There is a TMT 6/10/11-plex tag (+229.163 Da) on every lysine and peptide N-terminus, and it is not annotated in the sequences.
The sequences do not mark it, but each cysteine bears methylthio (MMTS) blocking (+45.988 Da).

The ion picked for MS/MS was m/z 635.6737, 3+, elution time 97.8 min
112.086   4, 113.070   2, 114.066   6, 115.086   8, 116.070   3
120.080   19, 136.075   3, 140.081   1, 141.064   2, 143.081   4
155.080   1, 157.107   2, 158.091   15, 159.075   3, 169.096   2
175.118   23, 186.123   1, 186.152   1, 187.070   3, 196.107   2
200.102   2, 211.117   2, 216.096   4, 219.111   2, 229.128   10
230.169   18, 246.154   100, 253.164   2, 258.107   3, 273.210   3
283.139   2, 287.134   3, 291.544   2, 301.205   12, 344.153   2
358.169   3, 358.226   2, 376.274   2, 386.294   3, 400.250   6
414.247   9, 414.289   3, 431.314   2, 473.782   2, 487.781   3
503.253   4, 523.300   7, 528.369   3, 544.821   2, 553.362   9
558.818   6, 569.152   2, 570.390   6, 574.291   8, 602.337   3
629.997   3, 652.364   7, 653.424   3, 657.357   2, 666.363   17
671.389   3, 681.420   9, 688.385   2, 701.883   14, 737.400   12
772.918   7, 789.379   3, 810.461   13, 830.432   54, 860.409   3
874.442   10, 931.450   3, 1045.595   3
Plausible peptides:
1) ALRQEFAASQAAADAR (prob. 0.99)
Modifications: only the fixed ones; Formula: C78[13C]4H134N25[15N]O26; Theoretical neutral mass: 1904.0067 Da; Matched intensity: 85%; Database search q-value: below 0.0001; Precursor neutral mass: 1903.999 Da; Residues the ladder does not order: Q4-E5
Peak assignments: [(175.118, "y1"), (246.154, "y2"), (503.253, "y5"), (574.291, "y6"), (789.379, "y8"), (860.409, "y9"), (931.450, "y10"), (301.205, "b1"), (414.289, "b2"), (570.390, "b3"), (414.247, "b5^2"), (487.781, "b6^2"), (1045.595, "b7"), (523.300, "b7^2"), (558.818, "b8^2"), (602.337, "b9^2"), (666.363, "b10^2"), (701.883, "b11^2"), (737.400, "b12^2"), (772.918, "b13^2"), (830.432, "b14^2"), (157.107, "y1-H2O"), (158.091, "y1-NH3"), (229.128, "y2-NH3"), (344.153, "y3-NH3"), (553.362, "b3-NH3"), (681.420, "b4-NH3"), (810.461, "b5-NH3"), (657.357, "b10-H2O^2"), (273.210, "a1"), (386.294, "a2"), (629.997, "precursor-NH3^3"), (115.086, "internal AA-CO"), (141.064, "internal AS-H2O"), (143.081, "internal AA"), (159.075, "internal AS"), (187.070, "internal AD"), (200.102, "internal QA"), (216.096, "internal SQ"), (219.111, "internal FA"), (258.107, "internal QE"), (287.134, "internal ASQ"), (358.169, "internal AASQ"), (112.086, "immonium R-NH3"), (120.080, "immonium F"), (230.169, "whole tag")]

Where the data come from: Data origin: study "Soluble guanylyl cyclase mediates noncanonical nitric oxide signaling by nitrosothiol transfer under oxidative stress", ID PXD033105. The study covers Mus musculus and Rattus norvegicus. The study asks how soluble guanylyl cyclase (GC1) alpha subunit transfers nitrosothiols to other proteins (transnitrosation) under oxidative stress, including to oxidized thioredoxin 1 and RhoA. Cysteine S-nitrosation targets were identified by TMT-labelled quantitative proteomics with biotin-switch enrichment of modified peptides. Proteins were proteolysed with trypsin. Mass spectrometer: Q Exactive HF.